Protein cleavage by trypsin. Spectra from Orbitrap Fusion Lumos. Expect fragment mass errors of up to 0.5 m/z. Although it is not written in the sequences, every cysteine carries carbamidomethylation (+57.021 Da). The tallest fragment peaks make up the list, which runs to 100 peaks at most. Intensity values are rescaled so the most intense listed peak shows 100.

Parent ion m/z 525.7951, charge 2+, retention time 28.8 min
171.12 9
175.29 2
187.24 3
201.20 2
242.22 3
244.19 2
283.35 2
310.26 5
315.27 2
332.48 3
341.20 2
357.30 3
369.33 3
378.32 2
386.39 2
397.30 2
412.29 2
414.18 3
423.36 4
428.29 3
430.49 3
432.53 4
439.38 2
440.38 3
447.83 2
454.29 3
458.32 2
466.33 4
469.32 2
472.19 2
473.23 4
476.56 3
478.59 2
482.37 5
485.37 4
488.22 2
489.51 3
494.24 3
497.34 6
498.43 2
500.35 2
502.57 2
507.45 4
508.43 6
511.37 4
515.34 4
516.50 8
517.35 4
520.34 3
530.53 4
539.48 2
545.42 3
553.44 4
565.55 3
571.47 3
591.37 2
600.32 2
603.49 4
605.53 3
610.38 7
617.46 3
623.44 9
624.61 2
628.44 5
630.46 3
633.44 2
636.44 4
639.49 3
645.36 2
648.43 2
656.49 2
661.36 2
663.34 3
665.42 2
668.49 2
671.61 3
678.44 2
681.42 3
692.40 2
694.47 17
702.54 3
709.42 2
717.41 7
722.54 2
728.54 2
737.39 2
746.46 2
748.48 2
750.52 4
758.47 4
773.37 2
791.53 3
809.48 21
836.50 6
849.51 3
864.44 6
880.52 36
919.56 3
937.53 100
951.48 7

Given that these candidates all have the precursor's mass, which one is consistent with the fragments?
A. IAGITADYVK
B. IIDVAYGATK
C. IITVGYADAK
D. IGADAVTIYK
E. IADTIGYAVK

Answer: D
A count of matched b and y ions gives 4 for A, 6 for B, 4 for C, 14 for D and 3 for E.

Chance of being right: 0.99
Peak annotations: y9 = 937.53, y8 = 880.52, y7 = 809.48, y6 = 694.47, y5 = 623.44, b2 = 171.12, precursor-H2O 2+ = 516.50, b7-H2O = 610.38, y2 = 310.26, b7 = 628.44, y3 = 423.36, b4 = 357.30, y9-H2O = 919.56, b3 = 242.22, b5 = 428.29, y7-H2O = 791.53, y5 M+1 = 624.61